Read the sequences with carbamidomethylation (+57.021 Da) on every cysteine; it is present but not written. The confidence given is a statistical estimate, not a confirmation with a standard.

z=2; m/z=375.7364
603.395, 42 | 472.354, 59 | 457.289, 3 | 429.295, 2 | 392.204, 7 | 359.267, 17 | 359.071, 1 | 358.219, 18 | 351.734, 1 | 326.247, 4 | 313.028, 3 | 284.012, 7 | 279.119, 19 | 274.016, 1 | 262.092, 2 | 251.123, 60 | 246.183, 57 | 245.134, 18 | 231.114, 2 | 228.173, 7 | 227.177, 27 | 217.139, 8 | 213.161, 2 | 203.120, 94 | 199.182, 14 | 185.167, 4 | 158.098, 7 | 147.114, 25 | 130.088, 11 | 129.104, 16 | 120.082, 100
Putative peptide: FMLIVK (prob. 99%)
PTMs: none
Precursor error: +9.7 ppm
Intensity explained: 81%
Protein: SEC14-like protein 3 (SEC14L3, Q9UDX4)
Taxon: Homo sapiens
Precursor neutral mass: 749.458 Da
Stretches of unproven order: none
Peak annotations: 147.114 y1, 246.183 y2, 359.267 y3, 472.354 y4, 603.395 y5, 279.119 b2, 392.204 b3, 129.104 y1-H2O, 130.088 y1-NH3, 228.173 y2-H2O, 251.123 a2, 185.167 internal IV-CO, 199.182 internal LI-CO, 213.161 internal IV, 217.139 internal ML-CO, 227.177 internal LI, 245.134 internal ML, 326.247 internal LIV, 358.219 internal MLI, 457.289 internal MLIV, 120.082 imm F

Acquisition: Source species: Homo sapiens. Enzyme used for proteolysis: trypsin. The fragmentation method was HCD.